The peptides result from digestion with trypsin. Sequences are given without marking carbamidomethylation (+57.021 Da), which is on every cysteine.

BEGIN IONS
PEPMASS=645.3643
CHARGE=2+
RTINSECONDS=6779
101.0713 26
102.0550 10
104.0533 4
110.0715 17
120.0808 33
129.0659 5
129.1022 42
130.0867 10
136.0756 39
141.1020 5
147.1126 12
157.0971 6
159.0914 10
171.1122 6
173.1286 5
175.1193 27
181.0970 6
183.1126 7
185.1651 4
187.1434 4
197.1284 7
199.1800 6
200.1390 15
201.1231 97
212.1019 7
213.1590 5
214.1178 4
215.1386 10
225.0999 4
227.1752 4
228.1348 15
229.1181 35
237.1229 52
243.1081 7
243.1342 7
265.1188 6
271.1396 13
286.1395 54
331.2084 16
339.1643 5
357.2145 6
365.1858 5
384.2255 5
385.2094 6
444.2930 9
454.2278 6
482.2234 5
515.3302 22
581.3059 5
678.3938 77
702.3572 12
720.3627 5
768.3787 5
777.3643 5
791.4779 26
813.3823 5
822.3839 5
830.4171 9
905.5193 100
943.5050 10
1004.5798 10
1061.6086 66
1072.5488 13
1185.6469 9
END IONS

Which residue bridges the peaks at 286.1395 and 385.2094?
The spacing of 99.0699 matches valine (V), whose residue mass is 99.0684.

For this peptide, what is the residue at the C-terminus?
Arginine, written R.

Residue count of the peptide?
12 residues.

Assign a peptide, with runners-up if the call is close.
DIGVNIYAIGVR - near certain, 99%

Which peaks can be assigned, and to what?
  129.1022 internal GV-CO
  136.0756 Imm-Y
  157.0971 internal GV
  171.1122 internal IG
  175.1193 y1
  200.1390 internal NI-CO
  201.1231 a2
  214.1178 internal VN
  228.1348 internal NI
  229.1181 b2
  271.1396 internal GVN
  286.1395 b3
  331.2084 y3
  357.2145 a4
  384.2255 internal IGVN
  385.2094 b4
  444.2930 y4
  482.2234 b5-NH3
  515.3302 y5
  678.3938 y6
  791.4779 y7
  905.5193 y8
  1004.5798 y9
  1061.6086 y10

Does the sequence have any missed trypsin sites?
No, none.

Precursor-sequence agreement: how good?
Referenced to the computed m/z of 645.3642, the error is +0.1 ppm.

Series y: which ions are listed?
y1, y3, y4, y5, y6, y7, y8, y9 and y10.